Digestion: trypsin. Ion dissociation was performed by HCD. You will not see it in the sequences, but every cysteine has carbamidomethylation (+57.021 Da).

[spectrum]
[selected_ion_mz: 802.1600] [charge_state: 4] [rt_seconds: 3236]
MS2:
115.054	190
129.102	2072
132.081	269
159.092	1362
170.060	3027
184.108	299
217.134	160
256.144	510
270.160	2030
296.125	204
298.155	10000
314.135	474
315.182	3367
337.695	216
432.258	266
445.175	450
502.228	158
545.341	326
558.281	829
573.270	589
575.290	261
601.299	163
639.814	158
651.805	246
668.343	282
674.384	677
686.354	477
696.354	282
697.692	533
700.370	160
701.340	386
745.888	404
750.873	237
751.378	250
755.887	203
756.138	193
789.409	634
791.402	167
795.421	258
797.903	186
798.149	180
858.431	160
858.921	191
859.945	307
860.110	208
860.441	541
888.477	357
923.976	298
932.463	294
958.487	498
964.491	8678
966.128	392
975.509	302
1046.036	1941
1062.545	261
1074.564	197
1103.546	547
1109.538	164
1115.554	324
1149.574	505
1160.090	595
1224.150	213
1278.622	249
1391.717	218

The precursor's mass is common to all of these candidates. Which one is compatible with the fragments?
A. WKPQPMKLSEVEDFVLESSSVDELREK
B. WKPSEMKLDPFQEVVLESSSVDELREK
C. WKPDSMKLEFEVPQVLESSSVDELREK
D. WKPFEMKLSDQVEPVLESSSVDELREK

The answer is B. Counting the matched b and y ions gives 19 for A, 29 for B, 23 for C and 20 for D.

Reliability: 99%
Peak labels: 298.155 b2-NH3 | 315.182 b2 | 129.102 y1-H2O | 1046.036 y18(2+) | 159.092 imm(W) | 558.281 b9(2+) | 674.384 y5 | 789.409 y6 | 1160.090 y20(2+) | 573.270 int. PSEMK | 1103.546 y19(2+) | 860.441 y22(3+) M+1 | 697.692 y18(3+) | 1149.574 y10 | 958.487 y8-NH3 | 686.354 b17(3+) | 314.135 int. PSE | 445.175 int. PSEM | 745.888 y13(2+) | 888.477 y7 | 545.341 y4 | 1115.554 b9 | 859.945 y15(2+) | 975.509 y8 | 923.976 y16(2+) | 696.354 y12(2+) | 432.258 y3 | 1062.545 y9 | 575.290 y10(2+) | 795.421 y14(2+) | 1278.622 y11 | 1391.717 y12 | 337.695 y5(2+) | 1224.150 y21(2+) | 860.110 y22(3+) | 296.125 int. PSE-H2O | 797.903 precursor-NH3(4+) | 798.149 precursor-NH3(4+) M+1 | 601.299 int. PFQEV | 858.431 b14(2+) | 700.370 int. PFQEVV | 639.814 y11(2+) | 502.228 int. PFQE